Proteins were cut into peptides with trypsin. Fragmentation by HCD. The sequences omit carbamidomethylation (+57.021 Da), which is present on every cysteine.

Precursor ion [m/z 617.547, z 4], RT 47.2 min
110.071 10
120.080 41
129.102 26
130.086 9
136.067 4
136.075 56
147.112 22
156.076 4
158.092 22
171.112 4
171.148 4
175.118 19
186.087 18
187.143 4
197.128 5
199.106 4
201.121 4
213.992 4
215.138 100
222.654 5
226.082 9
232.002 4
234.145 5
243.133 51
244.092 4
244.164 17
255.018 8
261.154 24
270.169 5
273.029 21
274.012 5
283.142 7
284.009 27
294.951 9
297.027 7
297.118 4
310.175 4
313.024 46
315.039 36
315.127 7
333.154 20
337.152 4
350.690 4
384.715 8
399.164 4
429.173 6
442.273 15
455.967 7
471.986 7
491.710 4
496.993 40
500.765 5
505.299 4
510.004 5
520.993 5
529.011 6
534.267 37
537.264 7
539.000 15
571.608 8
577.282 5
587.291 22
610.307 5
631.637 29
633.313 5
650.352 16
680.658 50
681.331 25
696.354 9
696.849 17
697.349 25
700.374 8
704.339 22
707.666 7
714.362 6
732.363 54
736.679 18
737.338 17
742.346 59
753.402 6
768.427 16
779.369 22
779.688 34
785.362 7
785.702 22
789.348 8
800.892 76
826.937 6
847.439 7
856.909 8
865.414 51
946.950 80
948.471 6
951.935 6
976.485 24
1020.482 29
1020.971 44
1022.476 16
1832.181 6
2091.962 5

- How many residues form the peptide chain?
  Residues: 19.

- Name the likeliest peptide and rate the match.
  LENAFYEHAQTYYYTEIRR
Confidence: 0.99

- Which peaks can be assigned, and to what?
  110.071  immonium H
120.080  immonium F
136.075  immonium Y
158.092  y1-NH3+
175.118  y1+
186.087  int. NA
215.138  a2+
222.654  y3++
226.082  int. EN-H2O
243.133  b2+
244.092  int. EN
297.118  int. ENA-H2O
315.127  int. ENA
333.154  int. NAF
500.765  y7++
534.267  y12+++
577.282  y13+++
631.637  y14+++
680.658  y15+++
696.849  y10++
697.349  y10++ iso1
704.339  y16+++
732.363  y11++
742.346  y17+++
785.362  y18+++
800.892  y12++
856.909  y13-NH3++
865.414  y13++
946.950  y14++
1020.482  y15++

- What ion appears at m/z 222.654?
  The peak at m/z 222.654 is y3++: the last 3 residues (IRR), charge 2+.

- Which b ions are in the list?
  b2.

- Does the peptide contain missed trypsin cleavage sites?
  Yes, 1: after R18.

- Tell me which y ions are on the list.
  y1, y3, y7, y10, y11, y12, y13, y14, y15, y16, y17 and y18.